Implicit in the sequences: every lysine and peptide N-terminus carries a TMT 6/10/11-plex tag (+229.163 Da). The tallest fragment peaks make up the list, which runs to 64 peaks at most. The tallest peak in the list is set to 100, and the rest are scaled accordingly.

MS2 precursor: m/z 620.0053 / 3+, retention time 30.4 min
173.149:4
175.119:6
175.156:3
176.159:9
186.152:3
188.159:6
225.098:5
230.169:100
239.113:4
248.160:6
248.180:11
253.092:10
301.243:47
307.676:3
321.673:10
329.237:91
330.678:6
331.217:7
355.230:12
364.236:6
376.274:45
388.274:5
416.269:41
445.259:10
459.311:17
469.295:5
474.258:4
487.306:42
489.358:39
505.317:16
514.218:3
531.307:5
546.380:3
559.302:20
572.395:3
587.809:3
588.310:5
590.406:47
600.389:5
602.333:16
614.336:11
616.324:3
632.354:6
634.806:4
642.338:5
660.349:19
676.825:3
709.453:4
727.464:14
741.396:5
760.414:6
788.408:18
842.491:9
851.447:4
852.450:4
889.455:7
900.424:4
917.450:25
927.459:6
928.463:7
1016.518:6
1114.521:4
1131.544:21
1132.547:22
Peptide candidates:
* TNNTQEVDHTIK (almost certain, 99%)
Chemical formula: C73[13C]8H134N20[15N]2O27
Calculated mass: 1856.9998 Da
Precursor error: -3.1 ppm
Intensity explained: 52%
Cleavages seen: 11 of 11
Stretches of unproven order: none
What each peak is:
173.149:4 (?)
175.119:6 (?)
175.156:3 (?)
176.159:9 (?)
186.152:3 (?)
188.159:6 (?)
225.098:5 (?)
230.169:100 (intact tag)
239.113:4 (?)
248.160:6 (?)
248.180:11 (?)
253.092:10 (?)
301.243:47 (?)
307.676:3 (?)
321.673:10 (?)
329.237:91 (?)
330.678:6 (?)
331.217:7 (b1)
355.230:12 (y4-H2O++)
364.236:6 (y4++)
376.274:45 (y1)
388.274:5 (?)
416.269:41 (?)
445.259:10 (b2)
459.311:17 (?)
469.295:5 (?)
474.258:4 (?)
487.306:42 (?)
489.358:39 (y2)
505.317:16 (?)
514.218:3 (?)
531.307:5 (a3)
546.380:3 (?)
559.302:20 (b3)
572.395:3 (y3-H2O)
587.809:3 (?)
588.310:5 (?)
590.406:47 (y3)
600.389:5 (?)
602.333:16 (?)
614.336:11 (?)
616.324:3 (?)
632.354:6 (a4)
634.806:4 (b9++)
642.338:5 (b4-H2O)
660.349:19 (b4)
676.825:3 (?)
709.453:4 (y4-H2O)
727.464:14 (y4)
741.396:5 (?)
760.414:6 (a5)
788.408:18 (b5)
842.491:9 (y5)
851.447:4 (?)
852.450:4 (?)
889.455:7 (a6)
900.424:4 (b6-NH3)
917.450:25 (b6)
927.459:6 (?)
928.463:7 (?)
1016.518:6 (b7)
1114.521:4 (b8-NH3)
1131.544:21 (b8)
1132.547:22 (b8 13C)

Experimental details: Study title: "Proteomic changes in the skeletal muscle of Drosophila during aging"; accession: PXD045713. The sample comes from Drosophila melanogaster. Sample conditions: run type: fraction series; strain: w1118; material: thorax (skeletal muscle), male; mixed conditions: age 1 week and 8 weeks; fraction: 5. The enzyme used for digestion was trypsin. Acquisition details: instrument Orbitrap Fusion, fragmentation HCD.